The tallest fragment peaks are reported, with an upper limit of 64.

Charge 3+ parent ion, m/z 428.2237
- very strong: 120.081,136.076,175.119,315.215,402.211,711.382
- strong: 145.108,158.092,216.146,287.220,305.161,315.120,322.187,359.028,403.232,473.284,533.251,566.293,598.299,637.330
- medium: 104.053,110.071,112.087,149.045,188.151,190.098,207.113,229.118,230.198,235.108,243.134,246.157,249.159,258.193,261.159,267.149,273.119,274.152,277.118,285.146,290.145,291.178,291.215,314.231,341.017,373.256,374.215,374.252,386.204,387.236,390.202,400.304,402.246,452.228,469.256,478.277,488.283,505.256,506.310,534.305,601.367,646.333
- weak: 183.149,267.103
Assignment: [iTRAQ4plex]-EQMLAYLDR
Chance of being right: 99%
Precursor mass error: -1.3 ppm | Explained intensity: 41% | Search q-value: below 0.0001 | Taxon: Mus musculus | Observed mass: 1281.649 Da | Order taken from the database: none
Peak assignments:
mz,ion
104.053,imm(M)
112.087,imm(R-NH3)
136.076,imm(Y)
145.108,whole tag
158.092,y1-NH3
175.119,y1
246.157,a1
273.119,y2-NH3
274.152,b1
290.145,y2
374.215,a2
386.204,y3-NH3
402.211,b2
403.232,y3
505.256,y8^2
533.251,b3
566.293,y4
637.330,y5
646.333,b4

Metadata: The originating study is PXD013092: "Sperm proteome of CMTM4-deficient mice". Origin (species): Mus musculus. Conditions of this sample: material: sperm; itraq mix: Cmtm4 knockout and wild type. Cleaved with trypsin. Spectrometer: Q Exactive.